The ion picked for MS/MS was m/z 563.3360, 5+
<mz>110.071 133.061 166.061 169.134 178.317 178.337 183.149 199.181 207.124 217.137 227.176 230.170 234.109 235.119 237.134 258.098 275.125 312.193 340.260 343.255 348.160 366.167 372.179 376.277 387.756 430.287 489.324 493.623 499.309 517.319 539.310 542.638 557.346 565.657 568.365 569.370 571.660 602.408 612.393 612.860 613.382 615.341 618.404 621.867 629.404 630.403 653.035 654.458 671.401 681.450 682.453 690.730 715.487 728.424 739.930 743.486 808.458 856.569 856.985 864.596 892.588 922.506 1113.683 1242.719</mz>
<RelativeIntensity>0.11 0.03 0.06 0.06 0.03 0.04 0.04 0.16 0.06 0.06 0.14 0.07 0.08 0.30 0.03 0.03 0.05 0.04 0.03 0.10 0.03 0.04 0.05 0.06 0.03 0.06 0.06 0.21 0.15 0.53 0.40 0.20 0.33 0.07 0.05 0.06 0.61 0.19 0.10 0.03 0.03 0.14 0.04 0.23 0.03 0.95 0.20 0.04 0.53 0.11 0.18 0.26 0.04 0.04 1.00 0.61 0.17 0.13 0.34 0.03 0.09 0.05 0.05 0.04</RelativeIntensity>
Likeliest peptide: [TMT6plex]-LSSLIILMPHHVEPLERLEK[TMT6plex] (confident)
Mods: a TMT 6/10/11-plex tag on the N-terminus and a TMT 6/10/11-plex tag on K20
Elemental formula: C123[13C]8H220N30[15N]2O33S
Precursor error: -0.5 ppm
Bonds covered: 16 of 19
Protein match: Serpin H1 (SERPINH1, P50454)
Species: Homo sapiens
Measured neutral mass: 2811.644 Da
Stretches of unproven order: P14-E16, L18-E19
Peak labels: 110.071 = imm. H, 199.181 = int(LI-CO), 207.124 = int(PH-CO), 227.176 = int(LI), 230.170 = cleaved tag, 235.119 = int(PH), 237.134 = int(HV), 275.125 = int(HH), 340.260 = int(LII), 343.255 = b1, 372.179 = int(PHH), 376.277 = y1, 387.756 = y4++, 430.287 = b2, 489.324 = a3, 493.623 = y10+++, 499.309 = b3-H2O, 517.319 = b3, 539.310 = y11+++, 557.346 = y7++, 571.660 = y12+++, 602.408 = a4, 612.393 = b4-H2O, 612.860 = y8-H2O++, 615.341 = y13+++, 618.404 = y3, 621.867 = y8++, 630.403 = b4, 653.035 = y14+++, 671.401 = y9++, 690.730 = y15+++, 715.487 = a5, 728.424 = y16+++, 739.930 = y10++, 743.486 = b5, 808.458 = y11++, 856.569 = b6, 856.985 = y12++, 922.506 = y13++, 1113.683 = y7, 1242.719 = y8

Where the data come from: Taxonomy: Homo sapiens. Sample conditions: material: cultured cells. The protease used was trypsin. Data were collected with HCD fragmentation on Orbitrap Fusion Lumos.